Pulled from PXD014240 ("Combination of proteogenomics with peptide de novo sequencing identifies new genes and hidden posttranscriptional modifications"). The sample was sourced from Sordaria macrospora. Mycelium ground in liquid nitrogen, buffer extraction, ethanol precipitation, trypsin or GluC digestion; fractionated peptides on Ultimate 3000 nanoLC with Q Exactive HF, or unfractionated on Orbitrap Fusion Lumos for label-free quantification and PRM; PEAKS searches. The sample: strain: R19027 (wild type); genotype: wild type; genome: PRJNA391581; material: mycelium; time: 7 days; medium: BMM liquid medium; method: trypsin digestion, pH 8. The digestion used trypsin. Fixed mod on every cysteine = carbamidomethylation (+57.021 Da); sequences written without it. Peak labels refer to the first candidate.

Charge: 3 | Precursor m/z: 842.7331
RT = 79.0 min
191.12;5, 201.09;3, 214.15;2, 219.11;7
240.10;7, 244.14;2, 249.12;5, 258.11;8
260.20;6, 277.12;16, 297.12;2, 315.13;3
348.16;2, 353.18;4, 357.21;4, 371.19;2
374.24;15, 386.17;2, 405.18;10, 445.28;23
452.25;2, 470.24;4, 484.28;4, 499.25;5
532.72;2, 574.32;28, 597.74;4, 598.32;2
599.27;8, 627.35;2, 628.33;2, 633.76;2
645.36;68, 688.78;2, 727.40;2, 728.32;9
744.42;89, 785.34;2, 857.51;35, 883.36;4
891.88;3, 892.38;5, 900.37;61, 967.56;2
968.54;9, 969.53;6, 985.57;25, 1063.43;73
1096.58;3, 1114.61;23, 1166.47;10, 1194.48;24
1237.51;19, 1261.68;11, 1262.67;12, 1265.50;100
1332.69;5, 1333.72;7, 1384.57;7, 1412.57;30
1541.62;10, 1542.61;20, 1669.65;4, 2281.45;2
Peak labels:
| m/z | ion |
|---|---|
| 260.20 | y_2 |
| 374.24 | y_3 |
| 445.28 | y_4 |
| 574.32 | y_5 |
| 645.36 | y_6 |
| 744.42 | y_7 |
| 857.51 | y_8 |
| 985.57 | y_9 |
| 1114.61 | y_10 |
| 1261.68 | y_11 |
| 1332.69 | y_12 |
| 244.14 | b_2 |
| 470.24 | b_4 |
| 599.27 | b_5 |
| 728.32 | b_6 |
| 785.34 | b_7 |
| 900.37 | b_8 |
| 1063.43 | b_9 |
| 1194.48 | b_10 |
| 597.74 | b_10²⁺ |
| 1265.50 | b_11 |
| 1412.57 | b_12 |
| 1541.62 | b_13 |
| 891.88 | b_15²⁺ |
| 357.21 | y_3-NH3 |
| 627.35 | y_6-H2O |
| 628.33 | y_6-NH3 |
| 727.40 | y_7-NH3 |
| 967.56 | y_9-H2O |
| 968.54 | y_9-NH3 |
| 484.28 | y_9-H2O²⁺ |
| 1166.47 | a_10 |
| 1237.51 | a_11 |
| 191.12 | internal AF-CO |
| 201.09 | internal AE |
| 219.11 | internal AF |
| 240.10 | internal EQ-H2O |
| 249.12 | internal FE-CO |
| 258.11 | internal EQ |
| 277.12 | internal FE |
| 297.12 | internal EAN-H2O |
| 315.13 | internal EAN |
| 348.16 | internal AFE |
| 353.18 | internal EQL-H2O |
| 371.19 | internal EQL |
| 386.17 | internal AEAN |
| 405.18 | internal FEQ |
| 892.38 | b_15²⁺ isotope |
| 1262.67 | y_11 isotope |
Ranked matches:
- RSPEEEGDYMAFEQLVAEANLK, probability 99%
Chemical formula: C109H168N28O39S
Calculated mass: 2525.1744 Da
Mass error: +1.2 ppm
Matched intensity: 92%
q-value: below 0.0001
Source protein: J domain-containing protein (SMACR_07415, A0A8S8ZLT3)
Species: Sordaria macrospora
Measured neutral mass: 2525.177 Da